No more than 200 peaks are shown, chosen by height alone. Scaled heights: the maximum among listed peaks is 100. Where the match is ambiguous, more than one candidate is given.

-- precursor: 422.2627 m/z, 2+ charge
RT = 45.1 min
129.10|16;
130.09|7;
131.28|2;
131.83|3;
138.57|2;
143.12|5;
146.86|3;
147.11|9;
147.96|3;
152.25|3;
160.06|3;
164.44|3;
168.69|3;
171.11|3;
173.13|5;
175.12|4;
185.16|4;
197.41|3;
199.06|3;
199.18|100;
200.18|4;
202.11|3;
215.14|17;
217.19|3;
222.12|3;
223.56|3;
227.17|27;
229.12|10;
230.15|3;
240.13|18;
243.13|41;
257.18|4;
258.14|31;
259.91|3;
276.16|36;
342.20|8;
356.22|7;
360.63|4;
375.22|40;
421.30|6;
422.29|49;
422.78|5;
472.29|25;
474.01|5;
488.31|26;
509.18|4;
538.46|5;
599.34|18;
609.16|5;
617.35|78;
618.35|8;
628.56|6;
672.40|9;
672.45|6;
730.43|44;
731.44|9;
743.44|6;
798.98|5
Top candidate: LLEIVEK
Chance of being right: 99%
Mods: none; Calculated mass: 842.5113 Da; Precursor mass error: -0.6 ppm; Backbone bonds with an ion: 6 of 6; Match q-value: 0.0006; Source protein: Small ribosomal subunit protein uS17 (rpsQ, A0A2K8UDL4); Residues: 78-84; Protein's organism: Candidatus Thiodictyon; Observed mass: 842.511 Da; Residues whose order the peaks leave open: none
Labelled peaks:
| m/z | ion |
|---|---|
| 129.10 | y1-H2O |
| 130.09 | y1-NH3 |
| 147.11 | y1 |
| 199.18 | a2 |
| 200.18 | a2+i |
| 215.14 | int(LE-CO) |
| 227.17 | b2 |
| 229.12 | int(VE) |
| 243.13 | int(LE) |
| 258.14 | y2-H2O |
| 276.16 | y2 |
| 342.20 | int(EIV) |
| 356.22 | b3 |
| 375.22 | y3 |
| 488.31 | y4 |
| 599.34 | y5-H2O |
| 617.35 | y5 |
| 618.35 | y5+i |
| 730.43 | y6 |
| 731.44 | y6+i |

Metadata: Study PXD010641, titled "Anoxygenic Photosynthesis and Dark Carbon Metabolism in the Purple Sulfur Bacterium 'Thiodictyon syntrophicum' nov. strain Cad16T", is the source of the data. Material from Candidatus Thiodictyon syntrophicum str. Cad16 was analysed. Recorded for this sample: strain: Cad16T; genome: GCA_002813775.1; material: cells from in situ dialysis bag culture; medium: autotrophic Pfennig's medium II; setting: Lake Cadagno chemocline, in situ. Protease for the digest: trypsin. Instrument and fragmentation method: Q Exactive, HCD.